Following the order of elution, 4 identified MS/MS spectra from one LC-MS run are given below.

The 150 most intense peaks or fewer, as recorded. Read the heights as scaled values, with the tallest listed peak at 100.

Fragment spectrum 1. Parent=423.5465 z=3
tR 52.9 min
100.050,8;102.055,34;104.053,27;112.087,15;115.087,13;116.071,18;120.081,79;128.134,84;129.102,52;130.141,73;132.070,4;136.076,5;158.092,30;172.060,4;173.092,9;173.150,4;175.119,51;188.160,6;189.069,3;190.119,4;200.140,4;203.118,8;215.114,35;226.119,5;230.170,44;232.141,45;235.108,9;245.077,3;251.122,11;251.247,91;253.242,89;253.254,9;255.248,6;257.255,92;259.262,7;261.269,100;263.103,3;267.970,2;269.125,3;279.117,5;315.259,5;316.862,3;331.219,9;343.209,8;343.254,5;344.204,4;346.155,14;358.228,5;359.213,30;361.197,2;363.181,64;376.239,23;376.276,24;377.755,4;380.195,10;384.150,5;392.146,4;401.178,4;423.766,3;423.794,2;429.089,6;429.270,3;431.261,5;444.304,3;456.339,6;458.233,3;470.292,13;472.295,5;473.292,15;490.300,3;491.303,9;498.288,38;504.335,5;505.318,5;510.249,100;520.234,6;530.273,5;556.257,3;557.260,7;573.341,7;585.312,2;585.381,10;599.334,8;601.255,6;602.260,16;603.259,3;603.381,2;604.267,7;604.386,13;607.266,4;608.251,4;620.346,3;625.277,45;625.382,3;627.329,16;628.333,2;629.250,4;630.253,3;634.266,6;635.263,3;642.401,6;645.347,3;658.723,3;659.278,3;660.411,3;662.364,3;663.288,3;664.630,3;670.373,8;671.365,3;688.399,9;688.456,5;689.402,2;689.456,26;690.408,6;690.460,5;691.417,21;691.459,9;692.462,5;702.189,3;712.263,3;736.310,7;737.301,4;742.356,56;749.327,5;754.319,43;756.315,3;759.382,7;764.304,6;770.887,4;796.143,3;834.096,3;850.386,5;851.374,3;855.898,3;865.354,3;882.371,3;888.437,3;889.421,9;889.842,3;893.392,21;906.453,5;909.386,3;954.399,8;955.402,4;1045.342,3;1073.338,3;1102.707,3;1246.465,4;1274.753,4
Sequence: (+229.16)-EREDFMGR
Est. probability: 0.99
Other candidates: nothing close
Labelled peaks:
510.25  y4
128.13  reporter
120.08  immonium F
130.14  reporter
363.18  y3
742.36  b4-NH3
175.12  y1
232.14  y2
625.28  y5
230.17  cleaved tag
754.32  y6
498.29  b2-NH3
215.11  y2-NH3
102.06  immonium E
158.09  y1-NH3
359.21  b1
104.05  immonium M
893.39  y7-NH3
627.33  b3-NH3
112.09  immonium R-NH3
346.16  y3-NH3
251.12  int FM-CO
380.20  b4(2+)
889.42  b5-NH3
235.11  int DF-CO
331.22  a1
736.31  y6-H2O
759.38  b4
906.45  b5
279.12  int FM
401.18  int RED
392.15  int EDF
607.27  y5-H2O
608.25  y5-NH3
888.44  b5-H2O
189.07  int MG
245.08  int ED
263.10  int DF
628.33  b3-NH3+i

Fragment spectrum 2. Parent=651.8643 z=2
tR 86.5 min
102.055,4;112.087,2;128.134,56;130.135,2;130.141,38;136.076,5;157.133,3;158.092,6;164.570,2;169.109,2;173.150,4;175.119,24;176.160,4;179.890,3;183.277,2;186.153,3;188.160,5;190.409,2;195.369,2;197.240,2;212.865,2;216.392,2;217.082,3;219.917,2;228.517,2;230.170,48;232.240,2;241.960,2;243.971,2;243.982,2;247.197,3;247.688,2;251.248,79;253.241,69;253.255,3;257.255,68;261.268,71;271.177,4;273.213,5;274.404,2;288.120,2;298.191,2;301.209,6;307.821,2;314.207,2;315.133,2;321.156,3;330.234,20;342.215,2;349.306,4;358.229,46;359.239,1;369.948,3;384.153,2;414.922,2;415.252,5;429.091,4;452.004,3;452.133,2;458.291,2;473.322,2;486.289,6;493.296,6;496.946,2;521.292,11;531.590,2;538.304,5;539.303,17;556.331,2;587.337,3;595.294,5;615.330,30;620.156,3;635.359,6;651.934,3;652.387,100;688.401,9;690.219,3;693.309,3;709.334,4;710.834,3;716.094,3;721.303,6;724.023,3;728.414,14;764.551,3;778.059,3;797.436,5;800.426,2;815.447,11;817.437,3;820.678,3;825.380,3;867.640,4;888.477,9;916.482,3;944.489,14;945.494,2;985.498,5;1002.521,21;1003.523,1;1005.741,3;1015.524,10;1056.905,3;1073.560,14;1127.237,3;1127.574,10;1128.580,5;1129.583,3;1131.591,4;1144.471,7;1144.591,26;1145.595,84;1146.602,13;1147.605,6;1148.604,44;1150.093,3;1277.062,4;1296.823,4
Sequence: (+229.16)-ANAELSEAIR
Est. probability: 0.99
Other candidates: nothing close
Labelled peaks:
128.13  reporter
230.17  cleaved tag
130.14  reporter
615.33  b4
175.12  y1
1002.52  y9
944.49  b7
728.41  b5
815.45  b6
1015.52  b8
688.40  y6
888.48  y8
486.29  b3
158.09  y1-NH3
301.21  b1
797.44  b6-H2O
985.50  y9-NH3
273.21  a1
415.25  b2
271.18  y2-NH3
102.06  immonium E
817.44  y7
587.34  a4
112.09  immonium R-NH3
130.14  reporter
342.22  y3-NH3
458.29  a3
945.49  b7+i
1003.52  y9+i
359.24  y3

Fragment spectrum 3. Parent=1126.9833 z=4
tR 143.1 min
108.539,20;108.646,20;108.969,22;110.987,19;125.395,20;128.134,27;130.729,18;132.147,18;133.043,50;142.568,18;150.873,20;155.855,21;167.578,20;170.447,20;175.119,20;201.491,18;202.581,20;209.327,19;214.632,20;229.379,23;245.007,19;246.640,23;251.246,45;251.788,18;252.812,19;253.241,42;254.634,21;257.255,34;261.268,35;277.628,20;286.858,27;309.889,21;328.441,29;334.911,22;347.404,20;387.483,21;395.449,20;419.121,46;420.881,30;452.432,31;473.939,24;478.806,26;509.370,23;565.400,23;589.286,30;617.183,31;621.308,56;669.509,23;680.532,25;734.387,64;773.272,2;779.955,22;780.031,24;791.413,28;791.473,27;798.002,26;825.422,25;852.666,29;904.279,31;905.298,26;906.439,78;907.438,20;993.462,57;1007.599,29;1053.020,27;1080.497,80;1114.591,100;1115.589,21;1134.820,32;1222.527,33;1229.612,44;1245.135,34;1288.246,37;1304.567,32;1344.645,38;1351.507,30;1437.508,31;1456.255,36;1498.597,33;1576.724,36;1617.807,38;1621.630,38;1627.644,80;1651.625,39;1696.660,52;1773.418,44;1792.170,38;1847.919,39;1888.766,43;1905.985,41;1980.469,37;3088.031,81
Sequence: (+229.16)-DFEIGDSSC(+57.02)EEEC(+57.02)IPGC(+57.02)QC(+57.02)PDGEFLDDHGEC(+57.02)VK(+229.16)R
Est. probability: 0.90
Other candidates: nothing close
Labelled peaks:
1114.59  y7
1627.64  b12
1080.50  b8
906.44  b6
734.39  b4
993.46  b7
621.31  b3
133.04  immonium C(cam)
419.12  int C(+57.02)EE
1229.61  y8
1344.65  y9
1222.53  b9-H2O
1498.60  b11
791.41  b5
128.13  reporter
791.47  y4
1115.59  y7+i
907.44  b6+i
175.12  y1

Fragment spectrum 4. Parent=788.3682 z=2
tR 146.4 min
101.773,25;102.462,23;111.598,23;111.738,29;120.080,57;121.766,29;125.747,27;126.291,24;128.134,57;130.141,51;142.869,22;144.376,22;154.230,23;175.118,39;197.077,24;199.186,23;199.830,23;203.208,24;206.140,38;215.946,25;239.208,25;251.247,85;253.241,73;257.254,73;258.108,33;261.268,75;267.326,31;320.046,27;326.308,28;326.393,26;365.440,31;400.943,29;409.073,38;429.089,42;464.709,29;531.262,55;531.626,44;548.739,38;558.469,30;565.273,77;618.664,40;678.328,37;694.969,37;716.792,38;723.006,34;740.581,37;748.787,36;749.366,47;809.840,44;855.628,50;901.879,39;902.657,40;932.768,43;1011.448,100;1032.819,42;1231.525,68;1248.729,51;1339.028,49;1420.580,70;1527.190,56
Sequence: (+229.16)-DGEFAFDFNER
Est. probability: 0.99
Other candidates: nothing close
Labelled peaks:
565.27  y4
1231.53  y10
120.08  immonium F
128.13  reporter
531.26  b3
130.14  reporter
749.37  b5
175.12  y1
678.33  b4

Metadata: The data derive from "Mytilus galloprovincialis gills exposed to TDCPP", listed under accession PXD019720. The specimen is from Mytilus galloprovincialis. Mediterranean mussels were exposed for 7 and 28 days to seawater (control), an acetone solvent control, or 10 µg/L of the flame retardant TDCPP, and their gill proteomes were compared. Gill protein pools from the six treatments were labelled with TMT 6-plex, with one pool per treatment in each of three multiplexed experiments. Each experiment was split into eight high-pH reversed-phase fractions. Sample conditions: run type: fraction series; material: gills; mixed conditions: control, solvent control (acetone) and TDCPP 10 µg/L at 7 and 28 days; extract: high pH reversed-phase peptide fraction; fraction: fraction 2. Protein cleavage by trypsin. The peptides were measured on LTQ Orbitrap Elite.